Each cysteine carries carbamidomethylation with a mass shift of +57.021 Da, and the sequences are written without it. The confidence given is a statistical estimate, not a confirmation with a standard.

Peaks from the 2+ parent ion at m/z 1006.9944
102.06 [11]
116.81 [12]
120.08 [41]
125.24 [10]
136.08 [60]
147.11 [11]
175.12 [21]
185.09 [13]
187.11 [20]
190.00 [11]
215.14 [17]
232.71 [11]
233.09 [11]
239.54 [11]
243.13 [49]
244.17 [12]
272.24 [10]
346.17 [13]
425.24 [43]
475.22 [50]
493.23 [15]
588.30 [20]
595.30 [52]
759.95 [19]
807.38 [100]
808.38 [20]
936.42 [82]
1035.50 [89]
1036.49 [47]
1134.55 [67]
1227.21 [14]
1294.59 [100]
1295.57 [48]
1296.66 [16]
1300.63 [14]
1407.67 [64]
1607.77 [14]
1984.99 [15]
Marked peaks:
175.12,y1 +R
595.30,y4 +LFC
807.38,y6 +PD
936.42,y7 +E
1035.50,y8 +V
1134.55,y9 +V
1294.59,y10 +C
1407.67,y11 +L
1607.77,y13 +SL
243.13,b2 +EL
493.23,b4 +YS
475.22,b4-H2O
588.30,b5-H2O
102.06,a1
215.14,a2
425.24,internal-VVEP
120.08,imm F
136.08,imm Y
Potential peptides:
  ELYSLLCVVEPDLFCR: 99%
Elemental formula: C90H141N21O27S2; Intensity explained: 73%; Bond coverage: 11 of 15; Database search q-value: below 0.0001; Source protein: Chromodomain-helicase-DNA-binding protein 1-like (Chd1l, Q9CXF7)

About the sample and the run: The sample analysed here came from Mus musculus. Endogenous KAT6B was tagged at its N-terminus with FLAG-HA by CRISPR editing in mouse E14 embryonic stem cells, and KAT6B with its associated proteins was purified from nuclear extract by anti-FLAG affinity purification to identify interaction partners. Three replicate purifications were analysed. Proteins were proteolysed with trypsin. Note that the data were acquired on Orbitrap Fusion Lumos with HCD fragmentation.